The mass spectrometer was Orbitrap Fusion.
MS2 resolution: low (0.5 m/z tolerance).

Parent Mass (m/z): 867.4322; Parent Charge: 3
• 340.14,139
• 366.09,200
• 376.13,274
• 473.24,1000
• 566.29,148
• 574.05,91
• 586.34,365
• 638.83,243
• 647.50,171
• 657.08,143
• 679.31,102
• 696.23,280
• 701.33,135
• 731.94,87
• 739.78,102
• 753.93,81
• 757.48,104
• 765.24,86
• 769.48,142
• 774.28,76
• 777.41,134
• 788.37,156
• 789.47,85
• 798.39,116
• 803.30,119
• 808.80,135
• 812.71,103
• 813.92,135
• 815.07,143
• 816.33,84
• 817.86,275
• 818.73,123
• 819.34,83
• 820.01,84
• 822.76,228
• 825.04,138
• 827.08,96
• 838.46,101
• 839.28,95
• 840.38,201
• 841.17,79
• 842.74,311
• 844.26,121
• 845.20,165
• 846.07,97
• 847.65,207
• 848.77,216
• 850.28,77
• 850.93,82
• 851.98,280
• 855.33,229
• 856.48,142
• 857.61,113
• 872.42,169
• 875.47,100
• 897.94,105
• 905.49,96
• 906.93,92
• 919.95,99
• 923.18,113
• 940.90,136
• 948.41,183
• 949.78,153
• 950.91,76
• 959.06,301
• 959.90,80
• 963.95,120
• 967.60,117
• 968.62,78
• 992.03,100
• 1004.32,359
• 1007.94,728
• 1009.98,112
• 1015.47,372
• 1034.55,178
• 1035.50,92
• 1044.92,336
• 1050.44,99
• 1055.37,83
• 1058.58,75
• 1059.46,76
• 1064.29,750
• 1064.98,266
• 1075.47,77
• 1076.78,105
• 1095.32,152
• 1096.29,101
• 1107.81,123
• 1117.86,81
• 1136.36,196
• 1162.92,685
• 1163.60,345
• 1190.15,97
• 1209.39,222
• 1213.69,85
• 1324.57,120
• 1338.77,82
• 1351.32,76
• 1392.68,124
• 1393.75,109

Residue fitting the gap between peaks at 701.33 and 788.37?
The gap amounts to 87.04; the matching residue is serine (S) at residue mass 87.03.

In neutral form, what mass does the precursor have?
M = (m/z − 1.00728) × 3 = 2599.275 Da.

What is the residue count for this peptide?
18 amino acid residues.

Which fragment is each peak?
{"y1 +K[+229.1629]": 376.13, "y2 +P": 473.24, "y3 +I": 586.34, "y4 +D": 701.33, "y5 +S": 788.37, "y6 +C[+57.0215]": 948.41, "y9 +SSS": 1209.39, "y10 +D": 1324.57, "b4": 777.41, "b6 +AW": 1034.55, "b8^2+ +LE": 638.83, "b9^2+ +D": 696.23, "b10^2+ +S": 739.78, "b12^2+ +SS": 827.08, "b13^2+ +C[+57.0215]": 906.93, "b15^2+ +SD": 1007.94, "b3-98": 566.29, "b4-98": 679.31, "b9-98^2+": 647.50, "b11-18^2+": 774.28, "b15-98^2+": 959.06, "b16-98^2+": 1015.47, "b16^2+ or b17-98^2+": 1064.29, "y5 iso1": 789.47}

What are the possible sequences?
[+229.1629]-RPT[+79.9663]LAWLEDSSSC[+57.0215]SDIPK[+229.1629]
How sure: high, 99%

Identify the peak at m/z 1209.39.
The peak at m/z 1209.39 is assigned to y9, which represents the last 9 residues (SSSCSDIPK), charge 1+.

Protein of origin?
Dual E2 ubiquitin-conjugating enzyme/E3 ubiquitin-protein ligase BIRC6 (BIRC6, Q9NR09), residues 451 to 468.

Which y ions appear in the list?
y1, y2, y3, y4, y5, y6, y9 and y10.

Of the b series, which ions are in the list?
b4, b6, b8, b9, b10, b12, b13 and b15.